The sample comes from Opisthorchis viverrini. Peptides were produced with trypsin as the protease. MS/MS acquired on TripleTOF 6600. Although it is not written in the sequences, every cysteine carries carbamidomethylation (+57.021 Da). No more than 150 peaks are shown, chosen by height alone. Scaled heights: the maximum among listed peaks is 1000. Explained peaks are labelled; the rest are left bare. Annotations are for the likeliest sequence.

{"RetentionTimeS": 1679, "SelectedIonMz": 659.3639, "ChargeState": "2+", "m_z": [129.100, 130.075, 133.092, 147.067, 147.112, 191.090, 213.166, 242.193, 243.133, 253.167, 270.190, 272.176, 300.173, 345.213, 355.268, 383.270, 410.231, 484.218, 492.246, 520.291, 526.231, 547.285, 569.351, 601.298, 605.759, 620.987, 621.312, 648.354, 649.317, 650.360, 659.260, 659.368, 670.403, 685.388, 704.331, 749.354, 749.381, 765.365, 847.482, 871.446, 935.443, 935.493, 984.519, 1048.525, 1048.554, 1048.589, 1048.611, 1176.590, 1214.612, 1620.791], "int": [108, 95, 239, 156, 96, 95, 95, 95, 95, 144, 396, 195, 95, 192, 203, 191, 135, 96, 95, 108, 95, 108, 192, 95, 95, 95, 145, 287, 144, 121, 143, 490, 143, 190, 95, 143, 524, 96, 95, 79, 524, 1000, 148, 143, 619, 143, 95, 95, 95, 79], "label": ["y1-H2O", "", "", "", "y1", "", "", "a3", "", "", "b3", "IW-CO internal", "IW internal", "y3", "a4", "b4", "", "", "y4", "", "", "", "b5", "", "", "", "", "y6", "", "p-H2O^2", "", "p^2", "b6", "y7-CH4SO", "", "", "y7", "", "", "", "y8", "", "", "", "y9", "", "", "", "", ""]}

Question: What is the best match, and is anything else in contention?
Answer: LGVIWTGVM[Oxidation]PTK
P(correct): 0.99

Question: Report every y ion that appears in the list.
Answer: y1, y3, y4, y6, y7, y8 and y9.